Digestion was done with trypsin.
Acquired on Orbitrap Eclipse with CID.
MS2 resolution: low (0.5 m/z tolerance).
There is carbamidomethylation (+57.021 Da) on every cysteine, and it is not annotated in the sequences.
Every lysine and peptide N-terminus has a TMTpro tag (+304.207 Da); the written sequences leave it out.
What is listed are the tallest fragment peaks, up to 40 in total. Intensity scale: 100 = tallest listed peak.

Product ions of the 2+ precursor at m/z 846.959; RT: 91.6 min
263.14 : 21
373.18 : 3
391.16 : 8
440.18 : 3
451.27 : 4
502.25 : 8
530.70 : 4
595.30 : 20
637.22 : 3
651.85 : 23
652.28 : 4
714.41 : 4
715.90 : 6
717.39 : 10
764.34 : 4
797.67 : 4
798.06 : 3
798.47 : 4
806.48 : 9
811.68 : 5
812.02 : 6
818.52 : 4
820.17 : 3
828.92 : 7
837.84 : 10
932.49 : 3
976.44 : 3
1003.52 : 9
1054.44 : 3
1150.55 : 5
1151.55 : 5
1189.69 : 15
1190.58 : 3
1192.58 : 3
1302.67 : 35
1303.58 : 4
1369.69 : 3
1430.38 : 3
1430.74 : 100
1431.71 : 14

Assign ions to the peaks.
263.14: y2; 391.16: y3; 976.44: y9; 717.39: b4; 818.52: b5; 932.49: b6; 1003.52: b7; 1189.69: b9; 1302.67: b10; 1430.74: b11; 373.18: y3-H2O; 837.84: parent-H2O++; 1190.58: b9 13C; 1303.58: b10 13C; 1431.71: b11 13C

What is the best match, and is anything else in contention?
IDAITNAGEIQPF, 99%

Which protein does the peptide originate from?
Putative penicillin acylase (KY5_1558c, A0A291Q500), residues 260 to 272.

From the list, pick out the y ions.
y2, y3 and y9.

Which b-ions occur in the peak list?
b4, b5, b6, b7, b9, b10 and b11.